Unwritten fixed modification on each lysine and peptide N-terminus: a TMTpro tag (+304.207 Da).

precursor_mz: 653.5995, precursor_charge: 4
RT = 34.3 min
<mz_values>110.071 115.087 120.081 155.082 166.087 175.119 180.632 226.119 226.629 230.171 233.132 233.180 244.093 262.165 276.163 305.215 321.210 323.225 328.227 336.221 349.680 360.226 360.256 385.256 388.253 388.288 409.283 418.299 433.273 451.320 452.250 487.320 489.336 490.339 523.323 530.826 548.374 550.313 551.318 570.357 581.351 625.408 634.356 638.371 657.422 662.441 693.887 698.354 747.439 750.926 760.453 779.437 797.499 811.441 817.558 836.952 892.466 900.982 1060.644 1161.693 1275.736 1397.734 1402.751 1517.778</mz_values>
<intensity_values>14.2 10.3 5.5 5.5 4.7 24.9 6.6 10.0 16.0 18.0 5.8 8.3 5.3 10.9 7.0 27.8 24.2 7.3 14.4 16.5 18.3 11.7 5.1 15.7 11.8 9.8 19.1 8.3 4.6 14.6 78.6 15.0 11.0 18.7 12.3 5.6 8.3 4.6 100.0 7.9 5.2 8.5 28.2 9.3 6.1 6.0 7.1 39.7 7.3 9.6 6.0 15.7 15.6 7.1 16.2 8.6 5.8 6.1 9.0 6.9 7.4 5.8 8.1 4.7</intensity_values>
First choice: M(ox)VM(ox)IQDGPQNTGADKPLR (firm, 99%)
Calculated mass: 2610.3755 Da
Precursor error: -2.5 ppm
Bond coverage: 13 of 17
Taxon: Homo sapiens
Annotated peaks: 155.08 GP internal | 175.12 y1 | 226.12 PQ internal | 244.09 QD internal | 305.22 cleaved tag | 385.26 y3 | 409.28 y4 2+ | 452.25 b1 | 487.32 b2-CH4SO | 523.32 a2 | 530.83 y7 2+ | 551.32 b2 | 581.35 y8 2+ | 634.36 b3-CH4SO | 638.37 y9 2+ | 693.89 y10-NH3 2+ | 698.35 b3 | 747.44 b4-CH4SO | 750.93 y11 2+ | 779.44 y12 2+ | 811.44 b4 | 817.56 y4 | 836.95 y13 2+ | 892.47 y14-NH3 2+ | 900.98 y14 2+ | 1060.64 y7 | 1161.69 y8 | 1275.74 y9

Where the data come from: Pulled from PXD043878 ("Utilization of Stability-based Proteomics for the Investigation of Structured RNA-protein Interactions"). Source species: Homo sapiens. Recorded for this sample: strain: LNCaP; material: nuclear lysate. The sample was digested using trypsin. Fragmentation: HCD; instrument: Orbitrap Exploris 480.